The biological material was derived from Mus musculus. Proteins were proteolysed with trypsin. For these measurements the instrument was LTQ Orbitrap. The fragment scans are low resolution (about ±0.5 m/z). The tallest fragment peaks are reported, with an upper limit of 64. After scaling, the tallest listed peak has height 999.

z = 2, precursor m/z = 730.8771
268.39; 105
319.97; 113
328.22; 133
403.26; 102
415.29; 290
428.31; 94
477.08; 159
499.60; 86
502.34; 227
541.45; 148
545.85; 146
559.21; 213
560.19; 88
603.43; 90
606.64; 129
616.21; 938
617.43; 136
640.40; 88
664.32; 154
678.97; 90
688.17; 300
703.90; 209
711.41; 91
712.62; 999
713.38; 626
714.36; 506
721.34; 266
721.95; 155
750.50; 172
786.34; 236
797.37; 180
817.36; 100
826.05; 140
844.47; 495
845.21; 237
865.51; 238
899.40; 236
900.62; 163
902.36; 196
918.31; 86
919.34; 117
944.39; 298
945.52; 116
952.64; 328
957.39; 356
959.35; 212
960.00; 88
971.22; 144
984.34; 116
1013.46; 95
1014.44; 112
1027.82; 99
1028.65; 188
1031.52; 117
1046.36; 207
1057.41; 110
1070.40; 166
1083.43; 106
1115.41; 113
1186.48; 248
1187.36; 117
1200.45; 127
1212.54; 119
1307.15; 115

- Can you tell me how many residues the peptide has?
  14 residues in total.

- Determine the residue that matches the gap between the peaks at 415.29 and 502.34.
  The step is 87.05; serine (S) has residue mass 87.03 and matches it.

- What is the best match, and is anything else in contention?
    GDFIALDLGGSSFR[Label:13C(6)] | confident

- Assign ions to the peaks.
  319.97 b3, 328.22 y2, 415.29 y3, 502.34 y4, 559.21 y5, 560.19 y5 isotope, 616.21 y6, 721.95 p-H2O^2, 844.47 y8, 845.21 b8, 902.36 b9, 957.39 y9, 959.35 b10, 1028.65 y10, 1046.36 b11, 1115.41 b12-H2O

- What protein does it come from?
  Hexokinase-1 (Hk1, P17710), residues 134 to 147.

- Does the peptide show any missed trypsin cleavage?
  Count: 0.